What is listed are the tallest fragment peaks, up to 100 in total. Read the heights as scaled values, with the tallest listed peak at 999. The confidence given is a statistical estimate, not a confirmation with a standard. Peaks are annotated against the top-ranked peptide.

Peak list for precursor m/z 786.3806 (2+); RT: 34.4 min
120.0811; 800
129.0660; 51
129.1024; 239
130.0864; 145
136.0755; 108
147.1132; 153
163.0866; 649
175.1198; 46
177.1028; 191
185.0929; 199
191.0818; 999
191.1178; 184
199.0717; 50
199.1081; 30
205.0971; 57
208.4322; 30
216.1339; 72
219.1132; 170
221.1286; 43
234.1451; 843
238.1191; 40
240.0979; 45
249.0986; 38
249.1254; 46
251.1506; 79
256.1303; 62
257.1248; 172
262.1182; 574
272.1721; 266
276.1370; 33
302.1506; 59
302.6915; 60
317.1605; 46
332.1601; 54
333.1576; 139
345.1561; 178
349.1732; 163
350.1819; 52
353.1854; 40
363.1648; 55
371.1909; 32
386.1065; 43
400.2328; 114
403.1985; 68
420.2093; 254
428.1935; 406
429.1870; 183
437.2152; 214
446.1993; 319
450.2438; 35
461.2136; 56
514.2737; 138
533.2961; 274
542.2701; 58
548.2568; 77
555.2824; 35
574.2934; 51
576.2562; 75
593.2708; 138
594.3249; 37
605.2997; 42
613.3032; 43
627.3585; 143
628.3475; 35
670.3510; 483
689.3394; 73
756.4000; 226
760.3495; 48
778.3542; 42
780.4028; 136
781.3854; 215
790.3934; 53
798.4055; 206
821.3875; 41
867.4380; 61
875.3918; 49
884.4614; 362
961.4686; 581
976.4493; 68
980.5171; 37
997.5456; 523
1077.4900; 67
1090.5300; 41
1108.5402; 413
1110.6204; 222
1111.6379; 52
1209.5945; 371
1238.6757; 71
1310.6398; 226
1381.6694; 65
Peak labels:
147.1132	y1 +K
234.1451	y2 +S
349.1732	y3 +D
420.2093	y4 +A
533.2961	y5 +L
670.3510	y6 +H
798.4055	y7 +Q
961.4686	y8 +Y
1108.5402	y9 +F
1209.5945	y10 +T
605.2997	y10^2
1310.6398	y11 +T
1381.6694	y12 +A
191.0818	b1 +[Carbamyl]-F
262.1182	b2 +A
363.1648	b3 +T
129.1024	y1-H2O
130.0864	y1-NH3
216.1339	y2-H2O
780.4028	y7-H2O
781.3854	y7-NH3
1090.5300	y9-H2O
345.1561	b3-H2O
446.1993	b4-H2O
593.2708	b5-H2O
163.0866	a1
221.1286	int(TF-CO)
249.1254	int(TF)
251.1506	int(HL)
429.1870	int(YQH)
437.2152	int(HLAD)
450.2438	int(QHLA)
542.2701	int(YQHL)
576.2562	int(FYQH)
120.0811	imm. F
136.0755	imm. Y
Top candidate: [Carbamyl]-FATTFYQHLADSK
Probability: 0.90
Elemental formula: C72H102N18O22 | Theoretical neutral mass: 1570.7416 Da | Precursor mass error: +3.2 ppm | Intensity explained: 64% | Precursor neutral mass: 1570.747 Da | Order not fixed by the main ion series: none

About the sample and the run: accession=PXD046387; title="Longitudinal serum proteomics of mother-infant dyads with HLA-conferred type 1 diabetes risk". The sample was obtained from Homo sapiens. Sample conditions: material: serum; clinical group: HLA-conferred type 1 diabetes risk. Peptides were generated by digestion with trypsin. Mass spectrometer Q Exactive HF, fragmentation HCD.